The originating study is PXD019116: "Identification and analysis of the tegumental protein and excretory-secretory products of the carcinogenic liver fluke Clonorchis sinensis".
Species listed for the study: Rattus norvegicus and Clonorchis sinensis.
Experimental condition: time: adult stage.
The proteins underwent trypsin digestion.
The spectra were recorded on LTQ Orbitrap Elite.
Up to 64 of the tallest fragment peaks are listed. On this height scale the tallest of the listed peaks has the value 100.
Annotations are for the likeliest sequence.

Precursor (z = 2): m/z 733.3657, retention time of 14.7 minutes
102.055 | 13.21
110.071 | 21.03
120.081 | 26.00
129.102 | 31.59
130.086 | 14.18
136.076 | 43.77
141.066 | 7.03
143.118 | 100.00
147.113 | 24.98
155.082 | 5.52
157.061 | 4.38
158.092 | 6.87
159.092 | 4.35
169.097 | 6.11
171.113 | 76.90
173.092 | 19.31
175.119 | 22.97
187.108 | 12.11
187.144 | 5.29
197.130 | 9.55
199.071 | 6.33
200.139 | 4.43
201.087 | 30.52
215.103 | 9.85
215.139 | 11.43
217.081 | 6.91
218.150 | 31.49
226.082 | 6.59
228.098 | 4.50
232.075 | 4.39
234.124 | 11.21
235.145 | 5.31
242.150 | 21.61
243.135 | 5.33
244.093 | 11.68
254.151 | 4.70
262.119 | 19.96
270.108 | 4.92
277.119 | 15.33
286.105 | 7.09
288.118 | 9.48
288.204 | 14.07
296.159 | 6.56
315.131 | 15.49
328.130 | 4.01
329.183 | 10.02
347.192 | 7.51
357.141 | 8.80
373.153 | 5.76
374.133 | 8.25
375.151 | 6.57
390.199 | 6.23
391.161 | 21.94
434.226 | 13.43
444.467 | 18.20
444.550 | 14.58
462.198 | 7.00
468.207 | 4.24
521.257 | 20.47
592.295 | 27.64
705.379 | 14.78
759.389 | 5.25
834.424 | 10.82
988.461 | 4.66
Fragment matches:
- 147.113: y1 +K
- 218.150: y2 +A
- 347.192: y3 +E
- 434.226: y4 +S
- 521.257: y5 +S
- 592.295: y6 +A
- 705.379: y7 +I
- 834.424: y8 +E
- 171.113: b2 +AV
- 242.150: b3 +A
- 129.102: y1-H2O
- 130.086: y1-NH3
- 200.139: y2-H2O
- 329.183: y3-H2O
- 468.207: b5-NH3
- 143.118: a2
- 173.092: internal AE-CO
- 199.071: internal SE-H2O
- 201.087: internal AE
- 215.139: internal EI-CO
- 217.081: internal SE
- 226.082: internal EN-H2O
- 234.124: internal NF-CO
- 243.135: internal EI
- 244.093: internal EN
- 262.119: internal NF
- 270.108: internal SEA-H2O
- 277.119: internal FE
- 288.118: internal SEA
- 315.131: internal AEN
- 373.153: internal ENF-H2O
- 375.151: internal ASSE
- 391.161: internal ENF
- 462.198: internal AENF
- 102.055: immonium E
- 120.081: immonium F
Match: AVAENFEIASSEAK [high]
Formula: C63H100N16O24; Theoretical neutral mass: 1464.7096 Da; Precursor mass error: +4.9 ppm; Matched intensity: 71%; Cleavages seen: 10 of 13; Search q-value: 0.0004; Neutral mass: 1464.717 Da; Residues the ladder does not order: A1-V2, E4-F6